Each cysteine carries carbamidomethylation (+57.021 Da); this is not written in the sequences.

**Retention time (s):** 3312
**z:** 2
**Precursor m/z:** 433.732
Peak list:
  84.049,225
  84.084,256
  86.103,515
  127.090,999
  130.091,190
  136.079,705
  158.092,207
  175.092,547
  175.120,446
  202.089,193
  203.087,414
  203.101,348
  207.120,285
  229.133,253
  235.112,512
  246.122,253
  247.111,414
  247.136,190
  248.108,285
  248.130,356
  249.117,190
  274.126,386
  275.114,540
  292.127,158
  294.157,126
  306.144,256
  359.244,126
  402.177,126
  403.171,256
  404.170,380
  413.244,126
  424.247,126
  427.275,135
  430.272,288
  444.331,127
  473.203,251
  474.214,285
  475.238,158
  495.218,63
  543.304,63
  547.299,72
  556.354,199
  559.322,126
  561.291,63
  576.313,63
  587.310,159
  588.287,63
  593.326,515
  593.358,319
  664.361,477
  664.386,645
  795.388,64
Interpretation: AMAYAIAR
Estimated probability: 0.95
PTMs: none
Calculated mass: 865.4480 Da
Share of listed intensity explained: 28%
Cleavages seen: 4 of 7
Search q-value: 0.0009
Neutral mass: 865.449 Da
Residues whose order the peaks leave open: A1-M2, Y4-A5, I6-A7
Peak identities:
Imm-Y	136.079
y6	664.386
a2	175.092
y1	175.120
b2	203.087
b3	274.126
y5	593.358
y2-NH3	229.133
y1-NH3	158.092
y3	359.244
y5-NH3	576.313

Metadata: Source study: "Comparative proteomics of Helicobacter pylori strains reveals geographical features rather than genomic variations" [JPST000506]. Sample conditions: organism: Helicobacter pylori. The peptides result from digestion with trypsin.